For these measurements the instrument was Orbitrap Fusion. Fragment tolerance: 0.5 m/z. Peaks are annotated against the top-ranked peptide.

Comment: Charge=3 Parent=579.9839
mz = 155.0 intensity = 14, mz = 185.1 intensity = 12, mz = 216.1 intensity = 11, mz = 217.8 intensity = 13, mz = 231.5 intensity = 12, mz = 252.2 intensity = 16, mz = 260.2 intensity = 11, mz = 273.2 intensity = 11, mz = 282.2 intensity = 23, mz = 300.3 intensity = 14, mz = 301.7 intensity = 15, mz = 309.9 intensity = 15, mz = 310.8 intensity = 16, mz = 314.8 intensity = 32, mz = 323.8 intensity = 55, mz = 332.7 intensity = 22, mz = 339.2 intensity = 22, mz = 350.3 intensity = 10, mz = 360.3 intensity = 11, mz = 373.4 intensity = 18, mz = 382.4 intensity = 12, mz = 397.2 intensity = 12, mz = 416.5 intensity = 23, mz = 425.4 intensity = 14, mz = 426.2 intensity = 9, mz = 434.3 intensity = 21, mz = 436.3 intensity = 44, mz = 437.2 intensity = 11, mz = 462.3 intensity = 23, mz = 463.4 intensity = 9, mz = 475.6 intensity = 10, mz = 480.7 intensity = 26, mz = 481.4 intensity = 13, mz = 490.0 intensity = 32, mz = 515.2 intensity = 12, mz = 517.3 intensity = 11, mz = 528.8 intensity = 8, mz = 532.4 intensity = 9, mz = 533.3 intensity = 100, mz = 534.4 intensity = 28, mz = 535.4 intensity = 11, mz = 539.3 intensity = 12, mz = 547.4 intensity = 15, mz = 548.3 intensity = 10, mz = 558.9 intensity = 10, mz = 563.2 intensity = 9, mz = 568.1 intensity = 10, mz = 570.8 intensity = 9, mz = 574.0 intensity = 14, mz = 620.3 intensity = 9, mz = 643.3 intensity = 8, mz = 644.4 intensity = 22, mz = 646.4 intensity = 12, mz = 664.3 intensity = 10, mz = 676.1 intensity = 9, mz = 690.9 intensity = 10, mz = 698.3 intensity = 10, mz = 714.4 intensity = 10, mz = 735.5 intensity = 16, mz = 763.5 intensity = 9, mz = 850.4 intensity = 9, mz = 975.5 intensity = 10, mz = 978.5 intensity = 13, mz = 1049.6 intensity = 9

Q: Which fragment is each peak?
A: b5²⁺ 282.2, b6-H2O²⁺ 323.8, b6²⁺ 332.7, y3 339.2, b7²⁺ 382.4, y4 436.3, y4 isotope 437.2, b4 462.3, b4 isotope 463.4, b9²⁺ 490.0, y5 533.3, y5 isotope 534.4, b10²⁺ 539.3, b5 563.2, b6 664.3, b7 763.5, b8 850.4, y9 975.5, b9 978.5

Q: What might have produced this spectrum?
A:
1) R(+10)GTHTTVSQVQPPPSK(+8) (confidence 99%)

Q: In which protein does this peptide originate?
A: NCK-interacting protein with SH3 domain (NCKIPSD, Q9NZQ3), residues 249 to 264.

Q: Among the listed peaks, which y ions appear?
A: y3, y4, y5 and y9.

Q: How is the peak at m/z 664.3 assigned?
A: For m/z 664.3, the assignment is b6: the first 6 residues (RGTHTT), charge 1+.

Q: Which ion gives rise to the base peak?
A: m/z 533.3, ion y5, the last 5 residues (PPPSK), charge 1+.